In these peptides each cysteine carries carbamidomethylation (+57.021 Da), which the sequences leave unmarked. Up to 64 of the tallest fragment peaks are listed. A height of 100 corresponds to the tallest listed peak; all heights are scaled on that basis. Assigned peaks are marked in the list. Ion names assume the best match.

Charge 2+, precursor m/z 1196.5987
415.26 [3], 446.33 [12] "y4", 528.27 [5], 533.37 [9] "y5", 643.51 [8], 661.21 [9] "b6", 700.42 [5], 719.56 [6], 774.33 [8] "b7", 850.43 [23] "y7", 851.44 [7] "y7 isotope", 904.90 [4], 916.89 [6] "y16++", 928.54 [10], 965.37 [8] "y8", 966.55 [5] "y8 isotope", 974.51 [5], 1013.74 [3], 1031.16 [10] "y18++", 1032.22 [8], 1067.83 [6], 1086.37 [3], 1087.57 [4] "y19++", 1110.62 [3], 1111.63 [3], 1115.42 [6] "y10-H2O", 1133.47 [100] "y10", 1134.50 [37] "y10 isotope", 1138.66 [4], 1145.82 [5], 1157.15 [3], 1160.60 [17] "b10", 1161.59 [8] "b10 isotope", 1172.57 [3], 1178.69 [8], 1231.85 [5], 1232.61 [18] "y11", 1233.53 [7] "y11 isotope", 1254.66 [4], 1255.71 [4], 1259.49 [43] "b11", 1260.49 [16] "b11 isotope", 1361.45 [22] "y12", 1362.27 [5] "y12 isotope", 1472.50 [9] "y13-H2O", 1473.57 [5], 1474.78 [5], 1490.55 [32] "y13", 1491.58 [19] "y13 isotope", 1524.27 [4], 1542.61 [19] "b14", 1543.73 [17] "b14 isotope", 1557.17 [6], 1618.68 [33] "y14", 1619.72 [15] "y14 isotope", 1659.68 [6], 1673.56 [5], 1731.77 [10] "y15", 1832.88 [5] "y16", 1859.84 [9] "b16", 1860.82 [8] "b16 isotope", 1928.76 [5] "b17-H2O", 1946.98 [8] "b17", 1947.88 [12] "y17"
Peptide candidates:
1. FALLDTIKEEVPADMWSPAMK, 99%
Modified residues: none; Chemical formula: C109H170N24O32S2; Monoisotopic mass: 2391.1854 Da; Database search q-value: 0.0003; From protein: Anaerobic nitrite reductase NSHB1 (NSHB1, O04986); Species: Oryza sativa; Order not fixed by the main ion series: F1-A2, P12-A13, M15-W16, P18-K21

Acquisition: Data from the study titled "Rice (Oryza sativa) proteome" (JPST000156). The sample originates from Oryza sativa. The sample: material: undifferentiated cultured cells; extract: tryptic digest. Enzyme used for proteolysis: trypsin. Data acquired on LTQ Orbitrap. Low-resolution MS/MS; allow 0.5 m/z on fragment masses.